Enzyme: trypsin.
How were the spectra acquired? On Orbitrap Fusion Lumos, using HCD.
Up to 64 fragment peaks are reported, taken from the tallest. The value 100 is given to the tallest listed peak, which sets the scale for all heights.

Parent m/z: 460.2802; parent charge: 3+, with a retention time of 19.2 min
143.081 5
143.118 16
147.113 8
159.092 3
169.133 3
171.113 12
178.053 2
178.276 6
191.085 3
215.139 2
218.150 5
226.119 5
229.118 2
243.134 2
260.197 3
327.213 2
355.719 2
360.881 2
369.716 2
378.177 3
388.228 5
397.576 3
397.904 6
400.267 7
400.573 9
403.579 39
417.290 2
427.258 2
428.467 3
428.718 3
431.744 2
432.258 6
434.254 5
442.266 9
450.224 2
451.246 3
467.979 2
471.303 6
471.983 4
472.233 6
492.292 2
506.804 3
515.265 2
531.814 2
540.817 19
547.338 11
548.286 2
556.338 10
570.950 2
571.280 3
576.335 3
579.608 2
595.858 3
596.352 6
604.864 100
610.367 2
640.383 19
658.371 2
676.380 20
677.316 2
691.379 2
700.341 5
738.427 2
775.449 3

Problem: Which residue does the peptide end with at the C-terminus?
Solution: K = lysine.

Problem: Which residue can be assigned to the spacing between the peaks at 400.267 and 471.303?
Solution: The match is alanine (A): gap 71.036, residue mass 71.037.

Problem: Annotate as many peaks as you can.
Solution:
147.113	y1 +K
400.267	y3 +PR
471.303	y4 +A
506.804	y9^2
556.338	y10^2 +V
604.864	y11^2 +P
403.579	y11^3
640.383	y12^2 +A
427.258	y12^3
171.113	b2 +VA
547.338	y10-H2O^2
595.858	y11-H2O^2
596.352	y11-NH3^2
143.118	a2
610.367	int. PVRVGT

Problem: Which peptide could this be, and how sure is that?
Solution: {"VAPVRVGTQAPRK": "99%"}